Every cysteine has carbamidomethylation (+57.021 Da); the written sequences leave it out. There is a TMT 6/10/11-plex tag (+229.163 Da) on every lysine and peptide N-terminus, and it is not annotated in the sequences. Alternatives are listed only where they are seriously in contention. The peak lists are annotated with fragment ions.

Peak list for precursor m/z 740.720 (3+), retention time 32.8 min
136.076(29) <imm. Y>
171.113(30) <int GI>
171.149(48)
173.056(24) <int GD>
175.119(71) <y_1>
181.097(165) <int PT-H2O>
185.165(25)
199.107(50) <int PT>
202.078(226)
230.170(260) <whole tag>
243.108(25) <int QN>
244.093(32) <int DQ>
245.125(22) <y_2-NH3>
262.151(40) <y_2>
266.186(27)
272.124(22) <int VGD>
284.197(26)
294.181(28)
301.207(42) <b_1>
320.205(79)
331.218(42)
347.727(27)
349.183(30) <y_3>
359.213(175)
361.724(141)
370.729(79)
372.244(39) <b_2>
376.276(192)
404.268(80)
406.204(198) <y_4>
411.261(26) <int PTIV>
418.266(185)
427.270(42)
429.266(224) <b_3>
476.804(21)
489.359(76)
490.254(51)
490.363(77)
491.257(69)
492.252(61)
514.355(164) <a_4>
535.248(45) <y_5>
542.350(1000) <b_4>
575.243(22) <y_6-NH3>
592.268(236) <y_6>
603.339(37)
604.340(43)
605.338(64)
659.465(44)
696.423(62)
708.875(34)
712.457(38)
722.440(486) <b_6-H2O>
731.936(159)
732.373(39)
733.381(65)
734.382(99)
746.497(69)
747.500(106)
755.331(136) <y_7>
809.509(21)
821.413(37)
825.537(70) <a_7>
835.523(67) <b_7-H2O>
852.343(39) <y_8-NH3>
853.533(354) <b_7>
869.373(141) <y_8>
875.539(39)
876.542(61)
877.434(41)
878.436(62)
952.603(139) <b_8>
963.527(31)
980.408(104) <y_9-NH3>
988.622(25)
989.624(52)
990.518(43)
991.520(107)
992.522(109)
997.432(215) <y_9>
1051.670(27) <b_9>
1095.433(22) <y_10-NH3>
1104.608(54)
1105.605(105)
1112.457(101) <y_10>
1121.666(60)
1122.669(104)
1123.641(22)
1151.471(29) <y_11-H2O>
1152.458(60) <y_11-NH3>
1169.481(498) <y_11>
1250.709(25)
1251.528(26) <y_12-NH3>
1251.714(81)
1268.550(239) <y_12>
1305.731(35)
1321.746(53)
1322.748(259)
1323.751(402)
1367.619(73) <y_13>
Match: AAGIPTIVVGDQNYGEGSSR
Confidence in the match: secure, 99%
Modifications: only the fixed ones; Elemental formula: C92[13C]4H155N26[15N]O33; Calculated monoisotopic mass: 2219.1385 Da; Matched intensity: 56%; Backbone bonds with an ion: 17 of 19; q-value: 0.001; Order not shown by the fragments: P5-I7

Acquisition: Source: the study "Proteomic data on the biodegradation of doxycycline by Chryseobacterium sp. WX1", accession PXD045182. The sample is from Chryseobacterium sp. P567. Sample conditions: strain: WX1; material: cells; time: 24 h; medium: doxycycline degradation medium. The proteins were cleaved with trypsin. MS2 spectra: HCD, acquired on Orbitrap Exploris 480.